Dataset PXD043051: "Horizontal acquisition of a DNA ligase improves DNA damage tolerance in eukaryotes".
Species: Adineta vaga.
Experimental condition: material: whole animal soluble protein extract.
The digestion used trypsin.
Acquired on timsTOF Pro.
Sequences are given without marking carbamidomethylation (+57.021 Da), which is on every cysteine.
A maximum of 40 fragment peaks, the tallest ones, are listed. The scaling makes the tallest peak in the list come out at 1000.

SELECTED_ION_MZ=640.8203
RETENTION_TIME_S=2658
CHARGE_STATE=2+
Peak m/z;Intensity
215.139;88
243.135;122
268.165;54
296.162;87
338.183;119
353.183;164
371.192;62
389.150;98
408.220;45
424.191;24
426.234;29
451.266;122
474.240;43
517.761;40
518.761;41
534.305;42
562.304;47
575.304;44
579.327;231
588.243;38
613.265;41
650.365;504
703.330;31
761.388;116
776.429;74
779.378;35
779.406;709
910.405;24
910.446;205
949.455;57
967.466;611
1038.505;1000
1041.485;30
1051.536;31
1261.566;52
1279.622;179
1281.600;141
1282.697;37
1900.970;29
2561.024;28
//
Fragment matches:
mz,ion
338.183,y2+ +YR
451.266,y3+ +I
579.327,y4+ +Q
650.365,y5+ +A
779.406,y6+ +E
910.446,y7+ +M
967.466,y8+ +G
1038.505,y9+ +A
243.135,b2+ +EI
371.192,b4+ +AG
562.304,y4-NH3+
761.388,y6-H2O+
949.455,y8-H2O+
296.162,b3-H2O+
353.183,b4-H2O+
613.265,b6-H2O+
215.139,a2+
389.150,internal-AGME
Best candidate: EIAGMEAQIYR 0.99
Calculated mass: 1279.6231 Da; Bonds covered: 8 of 10; Neutral mass: 1279.626 Da; Order not shown by the fragments: E1-I2, Y10-R11